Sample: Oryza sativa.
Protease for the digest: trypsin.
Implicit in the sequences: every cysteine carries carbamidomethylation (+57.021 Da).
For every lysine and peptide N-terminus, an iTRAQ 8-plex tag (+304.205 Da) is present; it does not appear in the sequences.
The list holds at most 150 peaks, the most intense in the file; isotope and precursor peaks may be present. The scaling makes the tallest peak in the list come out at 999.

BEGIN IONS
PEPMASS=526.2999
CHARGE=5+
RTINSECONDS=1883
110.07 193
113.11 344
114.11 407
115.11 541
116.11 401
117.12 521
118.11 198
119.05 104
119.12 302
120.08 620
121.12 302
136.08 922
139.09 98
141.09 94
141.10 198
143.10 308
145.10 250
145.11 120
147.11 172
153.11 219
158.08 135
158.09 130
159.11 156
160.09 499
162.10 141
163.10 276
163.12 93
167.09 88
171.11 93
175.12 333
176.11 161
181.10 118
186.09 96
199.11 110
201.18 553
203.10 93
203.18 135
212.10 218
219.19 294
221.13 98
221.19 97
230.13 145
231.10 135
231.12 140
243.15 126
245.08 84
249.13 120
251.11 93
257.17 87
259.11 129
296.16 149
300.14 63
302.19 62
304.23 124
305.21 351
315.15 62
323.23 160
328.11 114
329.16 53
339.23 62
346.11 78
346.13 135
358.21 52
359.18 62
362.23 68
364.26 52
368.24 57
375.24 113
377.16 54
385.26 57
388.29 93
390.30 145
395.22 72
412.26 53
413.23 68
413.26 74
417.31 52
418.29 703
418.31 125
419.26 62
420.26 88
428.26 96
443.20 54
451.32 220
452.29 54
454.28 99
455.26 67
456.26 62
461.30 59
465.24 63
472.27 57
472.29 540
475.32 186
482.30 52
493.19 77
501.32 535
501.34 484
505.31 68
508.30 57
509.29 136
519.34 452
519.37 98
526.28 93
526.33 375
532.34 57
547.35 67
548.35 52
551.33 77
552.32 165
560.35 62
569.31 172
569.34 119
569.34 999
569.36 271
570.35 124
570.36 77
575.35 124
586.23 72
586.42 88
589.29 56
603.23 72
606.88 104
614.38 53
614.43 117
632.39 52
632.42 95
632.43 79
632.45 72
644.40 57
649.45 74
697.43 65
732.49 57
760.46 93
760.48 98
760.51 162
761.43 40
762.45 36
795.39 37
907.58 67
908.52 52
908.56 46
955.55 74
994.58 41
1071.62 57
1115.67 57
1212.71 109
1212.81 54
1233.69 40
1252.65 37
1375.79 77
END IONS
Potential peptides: {"LTLQFTEDYPNKPPTVR": "99%"}
Calculated mass: 2626.4580 Da
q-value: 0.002
Residues the ladder does not order: F5-D8, T15-V16
Ions assigned: y5 = 569.34, imm. Y = 136.08, b1 = 418.29, reporter = 115.11, y4 = 472.29, y6(2+) = 501.32, reporter = 117.12, b2-H2O = 501.34, b2 = 519.34, reporter = 114.11, reporter = 116.11, tag ion = 305.21, reporter = 113.11, y1 = 175.12, reporter = 119.12, reporter = 121.12, reporter = 118.11, y5-NH3 = 552.32, int. PPT = 296.16, a1 = 390.30, y1-NH3 = 158.09, y5 iso1 = 570.35, b3-H2O = 614.43, y3 = 375.24, y8(2+) = 606.88, y4-H2O = 454.28, b4 = 760.48, y2-NH3 = 257.17, b3 = 632.43, int. FTED = 493.19, y9 = 1375.79, y5-H2O = 551.33, y4-NH3 = 455.26, a4 = 732.49, y7 = 1115.67, y3-NH3 = 358.21, b8 = 1252.65